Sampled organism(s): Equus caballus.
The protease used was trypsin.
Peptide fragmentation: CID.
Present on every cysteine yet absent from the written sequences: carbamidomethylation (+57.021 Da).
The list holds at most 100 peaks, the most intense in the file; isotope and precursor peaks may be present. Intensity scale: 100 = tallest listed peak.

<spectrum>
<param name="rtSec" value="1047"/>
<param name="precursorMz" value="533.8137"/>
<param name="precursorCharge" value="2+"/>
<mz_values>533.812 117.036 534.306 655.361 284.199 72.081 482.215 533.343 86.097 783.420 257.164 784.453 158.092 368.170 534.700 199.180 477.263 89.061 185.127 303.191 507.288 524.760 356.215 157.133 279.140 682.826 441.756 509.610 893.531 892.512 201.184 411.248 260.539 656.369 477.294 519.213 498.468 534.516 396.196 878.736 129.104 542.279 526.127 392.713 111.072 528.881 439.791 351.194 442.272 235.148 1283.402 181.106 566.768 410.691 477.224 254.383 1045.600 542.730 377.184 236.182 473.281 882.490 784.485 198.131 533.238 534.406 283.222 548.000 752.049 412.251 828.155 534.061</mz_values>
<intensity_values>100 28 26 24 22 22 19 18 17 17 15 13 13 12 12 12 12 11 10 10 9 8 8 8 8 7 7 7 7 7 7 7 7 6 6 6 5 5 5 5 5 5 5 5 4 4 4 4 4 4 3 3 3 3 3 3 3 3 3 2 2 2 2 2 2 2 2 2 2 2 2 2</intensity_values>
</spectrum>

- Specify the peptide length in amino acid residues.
  Its length is 9 residues.

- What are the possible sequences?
  IAVQLMHVR - 99%

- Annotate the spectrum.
  72.081 imm(V) | 86.097 imm(L/I) | 157.133 a2 | 158.092 y1-NH3 | 185.127 b2 | 257.164 y2-NH3 | 284.199 b3 | 368.170 int MHV | 411.248 y3 | 412.251 int AVQL | 441.756 y7²⁺ | 477.263 y8²⁺ | 533.812 p²⁺ | 542.279 y4 | 655.361 y5 | 656.369 y5 13C | 783.420 y6 | 882.490 y7 | 892.512 b8

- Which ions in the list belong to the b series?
  b2, b3 and b8.

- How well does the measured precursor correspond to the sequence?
  Using the theoretical m/z of 533.8131, one obtains an error of +1.1 ppm.

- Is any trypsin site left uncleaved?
  No missed cleavages.